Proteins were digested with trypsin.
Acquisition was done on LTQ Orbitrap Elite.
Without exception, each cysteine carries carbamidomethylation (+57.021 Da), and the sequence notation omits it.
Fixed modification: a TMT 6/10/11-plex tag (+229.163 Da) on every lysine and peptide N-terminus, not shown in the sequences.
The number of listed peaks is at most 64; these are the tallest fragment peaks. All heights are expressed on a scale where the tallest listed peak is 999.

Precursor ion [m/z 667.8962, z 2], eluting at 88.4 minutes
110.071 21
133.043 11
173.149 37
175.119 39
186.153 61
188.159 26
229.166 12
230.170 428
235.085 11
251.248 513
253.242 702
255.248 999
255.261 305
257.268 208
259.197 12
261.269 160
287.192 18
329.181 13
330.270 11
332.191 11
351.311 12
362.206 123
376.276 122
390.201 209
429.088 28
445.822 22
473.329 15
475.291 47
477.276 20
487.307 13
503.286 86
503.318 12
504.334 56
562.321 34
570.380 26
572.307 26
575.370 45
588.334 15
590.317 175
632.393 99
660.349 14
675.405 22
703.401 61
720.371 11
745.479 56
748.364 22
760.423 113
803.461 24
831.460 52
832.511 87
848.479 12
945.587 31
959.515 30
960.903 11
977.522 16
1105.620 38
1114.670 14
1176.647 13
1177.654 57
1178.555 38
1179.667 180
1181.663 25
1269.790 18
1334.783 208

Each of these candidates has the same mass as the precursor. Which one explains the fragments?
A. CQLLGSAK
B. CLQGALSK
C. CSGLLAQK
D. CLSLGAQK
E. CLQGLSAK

Choice D, CLSLGAQK. Looking at matched b and y ions, we get 4 for A, 6 for B, 8 for C, 14 for D and 6 for E.

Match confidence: firm, 99%
What each peak is:
y1: 376.276
y2: 504.334
y3: 575.370
y4: 632.393
y5: 745.479
y6: 832.511
y7: 945.587
b1: 390.201
b2: 503.286
b3: 590.317
b4: 703.401
b5: 760.423
b6: 831.460
b7: 959.515
y2-NH3: 487.307
b3-H2O: 572.307
a1: 362.206
a2: 475.291
a3: 562.321
a4: 675.405
a6: 803.461
prec: 1334.783
SLGA internal: 329.181
immonium C(cam): 133.043
whole tag: 230.170